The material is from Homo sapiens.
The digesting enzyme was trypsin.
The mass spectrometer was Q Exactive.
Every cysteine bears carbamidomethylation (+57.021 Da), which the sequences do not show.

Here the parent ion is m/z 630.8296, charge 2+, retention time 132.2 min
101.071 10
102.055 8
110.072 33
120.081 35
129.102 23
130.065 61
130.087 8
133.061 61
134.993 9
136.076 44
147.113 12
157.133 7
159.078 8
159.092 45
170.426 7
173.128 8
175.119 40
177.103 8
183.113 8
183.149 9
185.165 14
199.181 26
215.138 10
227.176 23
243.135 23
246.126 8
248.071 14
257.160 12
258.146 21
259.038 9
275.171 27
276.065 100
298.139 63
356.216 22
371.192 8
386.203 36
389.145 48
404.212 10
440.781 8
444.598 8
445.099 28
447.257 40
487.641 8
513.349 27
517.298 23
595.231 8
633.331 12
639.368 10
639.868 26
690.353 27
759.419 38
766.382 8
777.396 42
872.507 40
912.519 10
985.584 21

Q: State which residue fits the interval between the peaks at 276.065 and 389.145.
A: The spacing comes out at 113.080. That corresponds to leucine or isoleucine (L/I), residue mass 113.084.

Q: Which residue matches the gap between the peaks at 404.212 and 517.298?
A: The distance between the peaks is 113.086, which fits the residue mass of leucine or isoleucine (L/I), 113.084.

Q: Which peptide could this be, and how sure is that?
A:
1. DCLLELIEQK | firm, 99%

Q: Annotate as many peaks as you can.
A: [(101.071, "imm. Q"), (102.055, "imm. E"), (129.102, "y1-18"), (130.087, "y1-17"), (147.113, "y1"), (248.071, "a2"), (257.160, "y2-18"), (258.146, "y2-17"), (275.171, "y2"), (276.065, "b2"), (356.216, "internal LLE"), (371.192, "internal IEQ"), (386.203, "y3-18"), (389.145, "b3"), (404.212, "y3"), (517.298, "y4"), (759.419, "y6"), (872.507, "y7"), (985.584, "y8")]

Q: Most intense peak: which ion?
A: m/z 276.065 is assigned as b2, that is, the first 2 residues (DC), charge 1+.

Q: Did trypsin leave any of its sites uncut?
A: No.

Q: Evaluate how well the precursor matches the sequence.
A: m/z calculated: 630.8288. Resulting error: +1.2 ppm.

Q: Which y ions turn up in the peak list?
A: y1, y2, y3, y4, y6, y7 and y8.